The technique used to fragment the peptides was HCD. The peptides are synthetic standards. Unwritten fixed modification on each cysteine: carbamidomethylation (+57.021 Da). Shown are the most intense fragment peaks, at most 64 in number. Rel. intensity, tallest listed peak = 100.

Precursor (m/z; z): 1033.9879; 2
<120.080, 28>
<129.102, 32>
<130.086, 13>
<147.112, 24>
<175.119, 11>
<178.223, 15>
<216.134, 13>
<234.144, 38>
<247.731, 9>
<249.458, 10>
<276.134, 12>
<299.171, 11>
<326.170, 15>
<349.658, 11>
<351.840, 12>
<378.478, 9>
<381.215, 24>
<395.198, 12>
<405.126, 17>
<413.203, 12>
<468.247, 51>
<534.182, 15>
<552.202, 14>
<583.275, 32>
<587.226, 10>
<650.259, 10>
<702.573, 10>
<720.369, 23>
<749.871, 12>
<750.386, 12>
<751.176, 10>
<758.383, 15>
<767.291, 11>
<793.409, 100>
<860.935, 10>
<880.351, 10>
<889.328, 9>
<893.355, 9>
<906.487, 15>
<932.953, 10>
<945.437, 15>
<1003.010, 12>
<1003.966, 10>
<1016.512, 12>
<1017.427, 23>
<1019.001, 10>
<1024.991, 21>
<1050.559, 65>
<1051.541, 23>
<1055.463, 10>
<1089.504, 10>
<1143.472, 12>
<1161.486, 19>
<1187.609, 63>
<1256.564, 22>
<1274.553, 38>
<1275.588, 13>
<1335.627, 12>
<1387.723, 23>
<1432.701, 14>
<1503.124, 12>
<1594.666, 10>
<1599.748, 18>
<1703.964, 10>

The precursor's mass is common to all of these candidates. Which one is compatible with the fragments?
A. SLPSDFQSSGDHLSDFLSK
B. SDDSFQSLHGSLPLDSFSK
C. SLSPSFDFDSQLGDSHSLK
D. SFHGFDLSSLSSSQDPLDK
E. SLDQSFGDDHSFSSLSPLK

B. Ion types: b and y; matched: 2 for A, 20 for B, 1 for C, 1 for D and 1 for E.

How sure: confident
Peaks accounted for:
147.112: y1
234.144: y2
381.215: y3
468.247: y4
583.275: y5
793.409: y7
906.487: y8
1050.559: y10
1187.609: y11
1387.723: y13
758.383: y14++
932.953: y17++
405.126: b4
552.202: b5
767.291: b7
880.351: b8
1017.427: b9
1161.486: b11
1274.553: b12
1599.748: b15
129.102: y1-H2O
130.086: y1-NH3
216.134: y2-H2O
749.871: y14-NH3++
534.182: b5-H2O
1143.472: b11-H2O
1256.564: b12-H2O
1024.991: parent-H2O++
276.134: int. FQ
326.170: int. PLD
413.203: int. PLDS
120.080: immonium F